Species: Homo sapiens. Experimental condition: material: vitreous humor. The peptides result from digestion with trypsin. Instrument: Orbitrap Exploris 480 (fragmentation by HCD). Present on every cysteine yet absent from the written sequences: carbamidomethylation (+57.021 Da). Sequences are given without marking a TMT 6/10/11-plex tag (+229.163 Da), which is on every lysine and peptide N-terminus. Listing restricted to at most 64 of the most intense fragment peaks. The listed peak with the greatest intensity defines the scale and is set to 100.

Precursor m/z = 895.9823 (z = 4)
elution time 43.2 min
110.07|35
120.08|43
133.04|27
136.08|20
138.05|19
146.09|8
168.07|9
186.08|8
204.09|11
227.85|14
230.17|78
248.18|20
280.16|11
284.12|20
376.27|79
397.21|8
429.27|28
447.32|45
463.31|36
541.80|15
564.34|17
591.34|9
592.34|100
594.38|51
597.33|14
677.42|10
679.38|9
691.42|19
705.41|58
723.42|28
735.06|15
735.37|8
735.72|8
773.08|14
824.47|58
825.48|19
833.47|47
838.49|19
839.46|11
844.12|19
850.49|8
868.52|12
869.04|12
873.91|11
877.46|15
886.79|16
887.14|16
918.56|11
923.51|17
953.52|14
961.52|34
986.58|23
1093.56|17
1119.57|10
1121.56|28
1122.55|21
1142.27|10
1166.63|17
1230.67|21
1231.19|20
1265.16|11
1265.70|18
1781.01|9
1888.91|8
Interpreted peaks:
| m/z | ion |
|---|---|
| 376.27 | y(1) |
| 447.32 | y(2) |
| 594.38 | y(3) |
| 723.42 | y(4) |
| 824.47 | y(5) |
| 1166.63 | y(8) |
| 1265.70 | y(9) |
| 868.52 | y(11)++ |
| 986.58 | y(13)++ |
| 1230.67 | y(17)++ |
| 429.27 | b(2) |
| 592.34 | b(3) |
| 705.41 | b(4) |
| 833.47 | b(5) |
| 961.52 | b(6) |
| 1121.56 | b(7) |
| 873.91 | b(12)++ |
| 735.06 | b(14)+++ |
| 1265.16 | b(17)++ |
| 886.79 | b(18)+++ |
| 953.52 | b(20)+++ |
| 1093.56 | b(14)-NH3++ |
| 564.34 | a(3) |
| 677.42 | a(4) |
| 110.07 | H immonium |
| 120.08 | F immonium |
| 133.04 | C(cam) immonium |
| 136.08 | Y immonium |
| 230.17 | cleaved tag |
Peptide call: AQYLQQCPFEDHVKLVNEVTEFAK - very strong, 99%
Theoretical neutral mass: 3579.9004 Da; Mass error: -0.1 ppm; Matched intensity: 67%; Backbone bonds with an ion: 19 of 23; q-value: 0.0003; Protein match: Albumin (ALB, P02768); Protein positions: 52-75; Protein's organism: Homo sapiens; Precursor neutral mass: 3579.900 Da; Order not fixed by the main ion series: A1-Q2, P8-D11